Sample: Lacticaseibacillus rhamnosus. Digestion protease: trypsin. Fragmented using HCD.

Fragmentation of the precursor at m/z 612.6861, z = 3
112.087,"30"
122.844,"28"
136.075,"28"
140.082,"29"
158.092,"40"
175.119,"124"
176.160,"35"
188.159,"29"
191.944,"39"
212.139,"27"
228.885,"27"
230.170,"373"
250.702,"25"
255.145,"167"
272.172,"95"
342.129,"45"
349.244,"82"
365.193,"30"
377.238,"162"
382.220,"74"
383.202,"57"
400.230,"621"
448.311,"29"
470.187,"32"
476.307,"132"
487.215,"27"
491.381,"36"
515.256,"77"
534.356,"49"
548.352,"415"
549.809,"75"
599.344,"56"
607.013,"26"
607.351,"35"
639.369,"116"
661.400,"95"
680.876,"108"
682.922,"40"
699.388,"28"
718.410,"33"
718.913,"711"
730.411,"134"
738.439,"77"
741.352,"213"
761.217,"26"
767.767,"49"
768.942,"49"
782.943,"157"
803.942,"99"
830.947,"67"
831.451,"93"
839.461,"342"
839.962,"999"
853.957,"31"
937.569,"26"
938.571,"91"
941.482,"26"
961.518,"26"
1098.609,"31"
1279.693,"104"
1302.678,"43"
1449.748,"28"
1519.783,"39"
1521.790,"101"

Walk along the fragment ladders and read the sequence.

The neutral mass is 1835.036 Da for the 3+ precursor at m/z 612.6861.

With water plus a proton (19.018) as the starting point, the y ladder from the C-terminus reads:
y1 175.119: +156.101 = R
y2 272.172: +97.053 = P
y3 400.230: +128.058 = Q
y4 515.256: +115.026 = D
y6 741.352: +226.096 = a gap that fits E + P (order open)
y7 1098.609: +357.257 = K(+229.16)
Last y -> MH+ (whole peptide): 737.43 = a gap, left open

b series, N-terminal end first, starting from the mass of a proton (1.007):
b1 377.238: +376.231 = F with the terminal +229.16
b2 476.307: +99.069 = V
b3 639.369: +163.062 = Y
b4 738.439: +99.070 = V

So far the sequence reads (+229.16)-FVYVK(+229.16)<226.096>DQPR, with masses in place of the unread parts.

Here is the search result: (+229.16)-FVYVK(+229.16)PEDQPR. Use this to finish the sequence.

226.096 Da is PE, whose residues add up to 226.095.
The peptide's calculated mass is 1835.035 Da.

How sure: confident
Marked peaks:
imm(R-NH3): 112.087
imm(Y): 136.075
y_1-NH3: 158.092
y_1: 175.119
cleaved tag: 230.170
y_2-NH3: 255.145
y_2: 272.172
internal PED: 342.129
a_1: 349.244
b_1: 377.238
y_3-H2O: 382.220
y_3-NH3: 383.202
y_3: 400.230
a_2: 448.311
internal PEDQ: 470.187
b_2: 476.307
y_4: 515.256
b_5^2: 548.352
y_7^2: 549.809
y_8^2: 599.344
precursor-NH3^3: 607.013
precursor-NH3^3+i: 607.351
b_3: 639.369
b_7^2: 661.400
y_9^2: 680.876
internal K(+229.16)PED: 699.388
b_8^2: 718.913
y_10^2: 730.411
b_4: 738.439
y_6: 741.352
b_9^2: 782.943
y_7: 1098.609